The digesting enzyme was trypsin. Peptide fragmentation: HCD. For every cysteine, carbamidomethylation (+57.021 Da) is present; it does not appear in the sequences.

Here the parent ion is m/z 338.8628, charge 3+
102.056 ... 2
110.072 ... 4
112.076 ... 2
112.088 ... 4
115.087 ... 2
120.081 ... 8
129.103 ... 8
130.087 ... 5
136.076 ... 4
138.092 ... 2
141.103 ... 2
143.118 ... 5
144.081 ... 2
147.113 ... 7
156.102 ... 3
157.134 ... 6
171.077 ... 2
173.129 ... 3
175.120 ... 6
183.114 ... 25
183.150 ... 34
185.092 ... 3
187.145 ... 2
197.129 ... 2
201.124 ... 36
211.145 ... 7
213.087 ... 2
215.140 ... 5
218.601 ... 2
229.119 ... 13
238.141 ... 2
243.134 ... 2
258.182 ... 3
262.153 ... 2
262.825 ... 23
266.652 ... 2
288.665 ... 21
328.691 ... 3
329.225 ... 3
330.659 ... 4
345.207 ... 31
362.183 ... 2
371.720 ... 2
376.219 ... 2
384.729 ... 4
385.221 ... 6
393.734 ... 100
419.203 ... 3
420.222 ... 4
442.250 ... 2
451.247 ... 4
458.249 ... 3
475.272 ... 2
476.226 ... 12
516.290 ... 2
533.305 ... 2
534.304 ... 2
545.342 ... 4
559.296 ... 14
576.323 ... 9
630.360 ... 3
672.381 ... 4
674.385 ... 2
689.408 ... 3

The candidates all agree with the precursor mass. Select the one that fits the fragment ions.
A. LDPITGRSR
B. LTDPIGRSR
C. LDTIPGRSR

Option: A; peptide: LDPITGRSR. Looking at matched b and y ions, we get 11 for A, 6 for B and 7 for C.

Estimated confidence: 99%
Marked peaks:
- 175.120: y1
- 262.153: y2
- 475.272: y4
- 238.141: y4++
- 576.323: y5
- 288.665: y5++
- 689.408: y6
- 345.207: y6++
- 393.734: y7++
- 262.825: y7+++
- 451.247: y8++
- 229.119: b2
- 458.249: y4-NH3
- 559.296: y5-NH3
- 672.381: y6-NH3
- 384.729: y7-H2O++
- 385.221: y7-NH3++
- 201.124: a2
- 183.150: int(PI-CO)
- 185.092: int(DP-CO)
- 187.145: int(IT-CO)
- 197.129: int(IT-H2O)
- 211.145: int(PI)
- 213.087: int(DP)
- 215.140: int(IT)
- 112.088: imm. R-NH3